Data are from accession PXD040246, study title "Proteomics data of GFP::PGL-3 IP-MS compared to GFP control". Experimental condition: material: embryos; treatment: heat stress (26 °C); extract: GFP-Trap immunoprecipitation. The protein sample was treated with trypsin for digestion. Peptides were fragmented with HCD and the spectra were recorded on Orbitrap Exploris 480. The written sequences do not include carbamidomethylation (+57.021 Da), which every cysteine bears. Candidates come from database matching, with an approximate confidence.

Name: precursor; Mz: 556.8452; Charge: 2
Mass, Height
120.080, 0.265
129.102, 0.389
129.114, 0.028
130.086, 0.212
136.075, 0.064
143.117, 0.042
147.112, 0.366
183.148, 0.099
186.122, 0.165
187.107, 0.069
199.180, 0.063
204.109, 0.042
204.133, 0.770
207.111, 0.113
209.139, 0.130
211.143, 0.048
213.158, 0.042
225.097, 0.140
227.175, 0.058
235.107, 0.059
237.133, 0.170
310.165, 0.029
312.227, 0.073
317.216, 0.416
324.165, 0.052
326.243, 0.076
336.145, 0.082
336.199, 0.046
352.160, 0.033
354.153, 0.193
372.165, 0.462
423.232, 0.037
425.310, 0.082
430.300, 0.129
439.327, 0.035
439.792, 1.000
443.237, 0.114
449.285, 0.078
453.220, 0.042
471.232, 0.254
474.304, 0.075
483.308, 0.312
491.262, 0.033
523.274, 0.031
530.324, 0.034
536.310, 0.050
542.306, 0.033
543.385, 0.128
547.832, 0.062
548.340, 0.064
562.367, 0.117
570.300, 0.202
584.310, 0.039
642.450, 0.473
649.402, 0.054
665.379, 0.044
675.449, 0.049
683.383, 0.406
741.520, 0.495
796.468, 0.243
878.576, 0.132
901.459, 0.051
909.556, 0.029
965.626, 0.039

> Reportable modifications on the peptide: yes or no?
No.

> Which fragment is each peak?
147.112  y1
204.133  y2
317.216  y3
430.300  y4
543.385  y5
642.450  y6
741.520  y7
878.576  y8
439.792  y8++
483.308  y9++
235.107  b2
372.165  b3
471.232  b4
570.300  b5
683.383  b6
796.468  b7
909.556  b8
129.102  y1-H2O
130.086  y1-NH3
186.122  y2-H2O
187.107  y2-NH3
474.304  y9-H2O++
354.153  b3-H2O
453.220  b4-H2O
665.379  b6-H2O
207.111  a2
443.237  a4
542.306  a5
547.832  parent-H2O++
199.180  internal LI-CO
209.139  internal HV-CO
213.158  internal VL
225.097  internal SH
227.175  internal LI
237.133  internal HV
312.227  internal VVL
324.165  internal SHV
326.243  internal VLI
336.199  internal HVV
423.232  internal SHVV
425.310  internal VVLI
439.327  internal VLIL
449.285  internal HVVL
120.080  imm. F

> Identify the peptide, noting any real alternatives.
FSHVVLILGK (firm, 99%)

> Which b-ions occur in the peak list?
b2, b3, b4, b5, b6, b7 and b8.